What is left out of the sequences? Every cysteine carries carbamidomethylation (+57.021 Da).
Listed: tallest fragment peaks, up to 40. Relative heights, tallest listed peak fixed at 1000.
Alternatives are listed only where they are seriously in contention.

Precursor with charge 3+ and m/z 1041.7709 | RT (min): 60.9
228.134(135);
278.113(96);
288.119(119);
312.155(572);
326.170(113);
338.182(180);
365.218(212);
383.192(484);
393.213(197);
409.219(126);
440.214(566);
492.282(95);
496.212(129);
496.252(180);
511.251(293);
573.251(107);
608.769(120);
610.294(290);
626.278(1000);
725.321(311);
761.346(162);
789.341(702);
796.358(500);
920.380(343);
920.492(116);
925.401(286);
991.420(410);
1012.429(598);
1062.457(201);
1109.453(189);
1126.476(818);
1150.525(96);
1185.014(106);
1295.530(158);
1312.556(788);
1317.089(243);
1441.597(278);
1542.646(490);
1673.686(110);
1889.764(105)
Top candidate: (+26)-VGEAGADYMAATADTMTEWNSEADNSAYR, probability 0.90
PTMs: an acetaldehyde adduct on the N-terminus
Calculated mass: 3122.2870 Da
Mass error: +1.3 ppm
Intensity explained: 85%
Bonds covered: 23 of 28
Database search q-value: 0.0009
Protein's organism: Synechocystis sp.
Assignments: TAD internal 288.119 | b(3) 312.155 | y(2) 338.182 | b(4) 383.192 | y(3) 409.219 | b(5) 440.214 | y(4) 496.252 | b(6) 511.251 | y(5) 610.294 | b(7) 626.278 | y(6) 725.321 | a(8) 761.346 | b(8) 789.341 | y(7) 796.358 | b(9) 920.380 | y(8) 925.401 | b(10) 991.420 | y(9) 1012.429 | b(11) 1062.457 | y(10)-NH3 1109.453 | y(10) 1126.476 | y(11)-NH3 1295.530 | y(11) 1312.556 | y(12) 1441.597 | y(13) 1542.646 | y(14) 1673.686 | y(16) 1889.764

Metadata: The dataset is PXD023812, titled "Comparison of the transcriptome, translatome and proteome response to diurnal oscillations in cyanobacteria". Species sampled: Synechocystis sp. PCC 6803 substr. GT-I. Experimental condition: strain: PCC 6803 substrain GT-I; material: cells; medium: BG-11; setting: turbidostat photobioreactor, artificial day-night light regime, 7% CO2. The digest was prepared with trypsin. Which instrument and fragmentation? Q Exactive HF and HCD.